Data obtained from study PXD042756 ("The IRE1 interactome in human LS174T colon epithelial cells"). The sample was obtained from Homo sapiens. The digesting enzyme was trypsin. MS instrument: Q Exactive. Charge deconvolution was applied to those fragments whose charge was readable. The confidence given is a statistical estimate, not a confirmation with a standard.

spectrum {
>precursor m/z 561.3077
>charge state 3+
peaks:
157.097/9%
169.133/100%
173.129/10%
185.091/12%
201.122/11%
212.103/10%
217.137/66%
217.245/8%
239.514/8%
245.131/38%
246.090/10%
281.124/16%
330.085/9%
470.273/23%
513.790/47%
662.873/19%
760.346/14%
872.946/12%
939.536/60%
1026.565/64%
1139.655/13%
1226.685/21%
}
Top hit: LMNPSISPAFLHLNK
Confidence: probable, 90%
Modifications: none | Molecular formula: C77H124N20O20S | Explained intensity: 68% | Cleavages seen: 5 of 14 | Protein's organism: Homo sapiens | Order not fixed by the main ion series: L1-M2, N3-P4, P8-K15
Peak assignments: 157.097: int PS-CO; 173.129: int SI-CO; 185.091: int PS; 201.122: int SI; 212.103: int NP; 217.137: a2; 245.131: b2; 246.090: int MN; 470.273: y8++; 513.790: y9++; 939.536: y8; 1026.565: y9; 1139.655: y10; 1226.685: y11